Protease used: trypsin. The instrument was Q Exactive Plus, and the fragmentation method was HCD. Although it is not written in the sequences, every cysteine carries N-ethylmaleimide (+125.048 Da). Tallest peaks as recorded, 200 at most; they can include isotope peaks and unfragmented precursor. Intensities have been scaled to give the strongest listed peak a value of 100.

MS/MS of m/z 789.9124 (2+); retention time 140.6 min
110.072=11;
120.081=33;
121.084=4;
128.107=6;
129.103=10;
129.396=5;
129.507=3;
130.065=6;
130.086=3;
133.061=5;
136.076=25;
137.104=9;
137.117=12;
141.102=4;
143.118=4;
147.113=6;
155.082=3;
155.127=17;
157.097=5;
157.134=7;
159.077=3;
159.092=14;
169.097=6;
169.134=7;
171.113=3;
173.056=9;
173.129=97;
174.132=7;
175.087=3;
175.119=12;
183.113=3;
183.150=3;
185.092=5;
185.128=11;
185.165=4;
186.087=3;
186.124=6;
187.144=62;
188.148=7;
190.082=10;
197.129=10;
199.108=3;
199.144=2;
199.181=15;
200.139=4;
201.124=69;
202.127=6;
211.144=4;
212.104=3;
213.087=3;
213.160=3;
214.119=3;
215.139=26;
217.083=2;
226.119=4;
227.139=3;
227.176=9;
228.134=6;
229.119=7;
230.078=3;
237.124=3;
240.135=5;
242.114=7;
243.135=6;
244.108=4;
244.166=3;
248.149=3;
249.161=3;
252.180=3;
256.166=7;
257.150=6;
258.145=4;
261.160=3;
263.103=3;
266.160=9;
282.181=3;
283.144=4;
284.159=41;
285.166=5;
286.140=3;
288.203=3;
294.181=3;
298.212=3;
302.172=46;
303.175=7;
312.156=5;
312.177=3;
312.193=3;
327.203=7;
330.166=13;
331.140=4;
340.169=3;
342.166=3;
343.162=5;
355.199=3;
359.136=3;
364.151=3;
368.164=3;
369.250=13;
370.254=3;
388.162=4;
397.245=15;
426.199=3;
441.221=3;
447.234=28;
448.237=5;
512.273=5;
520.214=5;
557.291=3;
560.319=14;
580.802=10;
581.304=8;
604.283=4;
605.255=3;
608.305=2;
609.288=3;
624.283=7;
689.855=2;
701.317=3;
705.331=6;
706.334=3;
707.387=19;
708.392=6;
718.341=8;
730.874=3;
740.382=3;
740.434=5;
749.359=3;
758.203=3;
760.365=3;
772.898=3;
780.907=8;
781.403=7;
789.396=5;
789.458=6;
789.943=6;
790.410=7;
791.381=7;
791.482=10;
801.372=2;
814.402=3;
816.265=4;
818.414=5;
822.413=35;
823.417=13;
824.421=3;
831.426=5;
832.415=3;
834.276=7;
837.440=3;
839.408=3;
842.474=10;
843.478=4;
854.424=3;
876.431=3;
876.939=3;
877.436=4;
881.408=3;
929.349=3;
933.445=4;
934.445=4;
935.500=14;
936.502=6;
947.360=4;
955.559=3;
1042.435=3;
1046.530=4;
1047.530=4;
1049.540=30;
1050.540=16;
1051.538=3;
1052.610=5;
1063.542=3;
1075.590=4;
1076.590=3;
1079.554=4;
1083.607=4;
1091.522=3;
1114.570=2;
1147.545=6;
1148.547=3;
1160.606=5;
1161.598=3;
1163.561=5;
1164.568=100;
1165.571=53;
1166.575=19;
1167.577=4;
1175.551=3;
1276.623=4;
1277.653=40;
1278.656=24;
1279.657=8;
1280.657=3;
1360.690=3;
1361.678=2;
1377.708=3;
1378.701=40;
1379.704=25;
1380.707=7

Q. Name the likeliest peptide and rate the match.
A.
1) SLTIDNLDFLYEK(+8) 99%

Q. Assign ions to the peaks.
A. y9 at 1164.57; a2 at 173.13; b2 at 201.12; internal LT-CO at 187.14; y9 M+1 at 1165.57; b3 at 302.17; b3-H2O at 284.16; y11 at 1378.70; y10 at 1277.65; y6 at 822.41; F immonium at 120.08; y8 at 1049.54; y3 at 447.23; internal LT at 215.14; Y immonium at 136.08; y11 M+1 at 1379.70; y10 M+1 at 1278.66; y5 at 707.39; y9 M+2 at 1166.58; y1 at 155.13; y8 M+1 at 1050.54; b4-H2O at 397.25; y7 at 935.50; y4 at 560.32; y6 M+1 at 823.42; internal TID at 330.17; y1-H2O at 137.12; internal LT-H2O at 197.13; y2-H2O at 266.16; prec-H2O 2+ at 780.91; y10 M+2 at 1279.66; internal LT-CO M+1 at 188.15; prec-H2O 2+ M+1 at 781.40; y11 M+2 at 1380.71; b3 M+1 at 303.18; a2 M+1 at 174.13; internal ID at 229.12; y7 M+1 at 936.50; y9-NH3 at 1147.55; internal NL at 228.13; y5 M+1 at 708.39; b2 M+1 at 202.13; b3-H2O M+1 at 285.17; internal IDN at 343.16; b5-H2O at 512.27; internal TID-H2O at 312.16; y3 M+1 at 448.24; y9 M+3 at 1167.58; F immonium M+1 at 121.08; internal NL-CO at 200.14; y9-NH3 M+1 at 1148.55; y6 M+2 at 824.42; internal FL at 261.16; b7-NH3 at 740.38; internal DN at 230.08; y11-H2O at 1360.69; b2-H2O at 183.11; y10 M+3 at 1280.66; internal DF at 263.10; b8-H2O at 854.42; y8 M+2 at 1051.54; y11 2+ at 689.86; b10-H2O at 1114.57